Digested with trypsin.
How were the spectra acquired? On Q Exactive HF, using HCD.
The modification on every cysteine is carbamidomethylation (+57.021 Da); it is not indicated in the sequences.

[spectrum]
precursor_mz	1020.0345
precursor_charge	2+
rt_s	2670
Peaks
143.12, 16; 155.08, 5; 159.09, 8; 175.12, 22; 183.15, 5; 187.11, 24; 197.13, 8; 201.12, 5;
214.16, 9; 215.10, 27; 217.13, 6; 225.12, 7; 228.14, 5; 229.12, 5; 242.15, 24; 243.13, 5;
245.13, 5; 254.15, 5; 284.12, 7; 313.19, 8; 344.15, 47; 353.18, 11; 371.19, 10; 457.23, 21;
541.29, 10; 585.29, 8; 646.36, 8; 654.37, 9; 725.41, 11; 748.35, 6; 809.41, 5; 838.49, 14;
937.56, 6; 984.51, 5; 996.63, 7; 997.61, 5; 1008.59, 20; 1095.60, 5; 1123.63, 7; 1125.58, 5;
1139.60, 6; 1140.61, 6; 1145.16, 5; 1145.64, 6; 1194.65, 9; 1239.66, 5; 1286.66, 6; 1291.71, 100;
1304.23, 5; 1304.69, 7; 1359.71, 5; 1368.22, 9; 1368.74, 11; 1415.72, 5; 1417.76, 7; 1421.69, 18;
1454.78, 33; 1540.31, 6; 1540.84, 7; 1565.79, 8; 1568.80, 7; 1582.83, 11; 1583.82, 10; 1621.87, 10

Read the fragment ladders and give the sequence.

The precursor at m/z 1020.0345, charge 2+, has a neutral mass of 2038.054 Da.

The y ladder begins at 19.018 (water plus a proton) and is read from the C-terminus:
y1 175.12: +156.10 = R
y? 541.29: +366.17 = residues left unassigned
y? 654.37: +113.08 = L/I
y? 725.41: +71.04 = A
y? 838.49: +113.08 = L/I
y? 937.56: +99.07 = V
y? 1008.59: +71.03 = A
y? 1123.63: +115.04 = D
y? 1194.65: +71.02 = A
y? 1291.71: +97.06 = P
y? 1454.78: +163.07 = Y
y? 1582.83: +128.05 = Q
Mass difference, last y ion to MH+: 456.23 = residues left unassigned

b ions read from the N-terminal end; the starting point is a proton (1.007):
b2 215.10: +214.09 = maybe D + V; order not shown
b3 344.15: +129.05 = E
b4 457.23: +113.08 = L/I
b5 585.29: +128.06 = Q
b6 748.35: +163.06 = Y

From these steps alone: [gap 214.09]ELQYPADAVLAL[gap 366.17]R. Leu and Ile weigh the same, so both are written L.

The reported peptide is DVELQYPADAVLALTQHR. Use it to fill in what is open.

DV weighs 214.095, for the gap of 214.09.
TQH weighs 366.165, for the gap of 366.17.
The whole peptide comes to 2038.048 Da, against 2038.054 measured.

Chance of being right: 0.99
Fragment ions: 1291.71 (y12); 344.15 (b3); 1454.78 (y13); 215.10 (b2); 187.11 (a2); 242.15 (int. LQ); 175.12 (y1); 457.23 (b4); 1008.59 (y9); 838.49 (y7); 353.18 (int. ELQ-H2O); 725.41 (y6); 1582.83 (y14); 371.19 (int. ELQ); 541.29 (y4); 1194.65 (y11); 654.37 (y5); 214.16 (int. LQ-CO); 585.29 (b5); 646.36 (y12(2+)); 1565.79 (y14-NH3); 284.12 (int. PAD); 225.12 (int. EL-H2O); 1123.63 (y10); 937.56 (y8); 748.35 (b6); 229.12 (int. VE); 201.12 (int. VE-CO); 243.13 (int. EL)